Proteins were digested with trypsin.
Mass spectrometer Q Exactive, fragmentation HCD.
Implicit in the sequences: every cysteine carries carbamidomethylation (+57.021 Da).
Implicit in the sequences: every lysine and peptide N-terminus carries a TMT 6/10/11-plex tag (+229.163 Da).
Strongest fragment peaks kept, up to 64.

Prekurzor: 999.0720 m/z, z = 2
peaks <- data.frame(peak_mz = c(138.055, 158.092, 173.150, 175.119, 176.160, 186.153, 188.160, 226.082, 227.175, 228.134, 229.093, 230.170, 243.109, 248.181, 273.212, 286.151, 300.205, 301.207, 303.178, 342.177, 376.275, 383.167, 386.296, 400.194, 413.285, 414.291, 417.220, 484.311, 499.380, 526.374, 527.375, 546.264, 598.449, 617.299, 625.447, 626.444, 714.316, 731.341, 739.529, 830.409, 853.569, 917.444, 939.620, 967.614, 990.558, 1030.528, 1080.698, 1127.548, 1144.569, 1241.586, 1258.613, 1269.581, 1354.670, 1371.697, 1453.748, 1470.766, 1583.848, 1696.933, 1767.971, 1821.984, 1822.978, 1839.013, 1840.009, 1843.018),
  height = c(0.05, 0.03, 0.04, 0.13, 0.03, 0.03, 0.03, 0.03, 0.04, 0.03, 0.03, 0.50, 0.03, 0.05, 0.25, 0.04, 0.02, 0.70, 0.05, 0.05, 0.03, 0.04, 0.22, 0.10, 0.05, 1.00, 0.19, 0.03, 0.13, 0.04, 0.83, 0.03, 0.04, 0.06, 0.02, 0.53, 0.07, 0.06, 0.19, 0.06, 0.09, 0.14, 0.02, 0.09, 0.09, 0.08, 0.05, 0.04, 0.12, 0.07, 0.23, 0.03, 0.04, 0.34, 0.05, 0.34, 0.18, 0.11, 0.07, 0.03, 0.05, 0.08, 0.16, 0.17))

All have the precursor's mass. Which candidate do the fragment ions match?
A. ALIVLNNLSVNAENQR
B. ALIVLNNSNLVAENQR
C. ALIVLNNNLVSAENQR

Candidate A: ALIVLNNLSVNAENQR. Matched b and y ions per candidate: 23 for A, 19 for B and 19 for C.

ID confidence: 99%
Interpreted peaks:
158.092	y1-NH3
175.119	y1
227.175	internal LI
228.134	internal LN
229.093	internal NN
230.170	tag ion
243.109	internal NQ
273.212	a1
286.151	y2-NH3
301.207	b1
303.178	y2
342.177	internal LNN
386.296	a2
400.194	y3-NH3
414.291	b2
417.220	y3
499.380	a3
527.375	b3
546.264	y4
598.449	a4
617.299	y5
626.444	b4
714.316	y6-NH3
731.341	y6
739.529	b5
830.409	y7
853.569	b6
917.444	y8
939.620	a7
967.614	b7
990.558	precursor-NH3²⁺
1030.528	y9
1080.698	b8
1127.548	y10-NH3
1144.569	y10
1241.586	y11-NH3
1258.613	y11
1354.670	y12-NH3
1371.697	y12
1453.748	y13-NH3
1470.766	y13
1583.848	y14
1696.933	y15